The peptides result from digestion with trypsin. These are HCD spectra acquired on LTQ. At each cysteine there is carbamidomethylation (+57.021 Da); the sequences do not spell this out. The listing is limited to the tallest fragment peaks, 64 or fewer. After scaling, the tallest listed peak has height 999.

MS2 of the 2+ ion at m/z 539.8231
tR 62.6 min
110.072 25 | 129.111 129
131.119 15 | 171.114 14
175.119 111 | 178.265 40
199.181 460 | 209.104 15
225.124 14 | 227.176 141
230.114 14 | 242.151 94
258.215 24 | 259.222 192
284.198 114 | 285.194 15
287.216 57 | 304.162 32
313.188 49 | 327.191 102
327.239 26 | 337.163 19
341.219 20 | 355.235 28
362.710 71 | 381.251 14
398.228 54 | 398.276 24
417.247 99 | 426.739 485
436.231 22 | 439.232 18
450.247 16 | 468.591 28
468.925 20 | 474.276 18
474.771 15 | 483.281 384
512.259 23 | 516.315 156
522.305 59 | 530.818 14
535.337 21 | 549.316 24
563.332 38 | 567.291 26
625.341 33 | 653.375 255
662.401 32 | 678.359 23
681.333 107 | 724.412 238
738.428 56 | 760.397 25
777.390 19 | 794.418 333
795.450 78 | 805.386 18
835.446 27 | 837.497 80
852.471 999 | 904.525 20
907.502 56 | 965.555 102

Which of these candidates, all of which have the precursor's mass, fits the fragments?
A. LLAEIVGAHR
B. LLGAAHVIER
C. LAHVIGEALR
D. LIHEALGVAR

B, that is, LLGAAHVIER.

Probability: 0.99
Peak assignments:
- imm(H), 110.072
- internal LG, 171.114
- y1+, 175.119
- a2+, 199.181
- internal AH, 209.104
- b2+, 227.176
- internal LGA, 242.151
- b3+, 284.198
- y2+, 304.162
- internal LGAA, 313.188
- y5++, 327.191
- a4+, 327.239
- internal GAAH, 337.163
- b4+, 355.235
- y6++, 362.710
- y7++, 398.228
- y3+, 417.247
- y8++, 426.739
- y9-H2O++, 474.276
- y9-NH3++, 474.771
- y9++, 483.281
- y4+, 516.315
- parent-H2O++, 530.818
- a6+, 535.337
- b6+, 563.332
- y5+, 653.375
- b7+, 662.401
- y6+, 724.412
- y7+, 795.450
- y8-NH3+, 835.446
- y8+, 852.471
- b9+, 904.525
- y9+, 965.555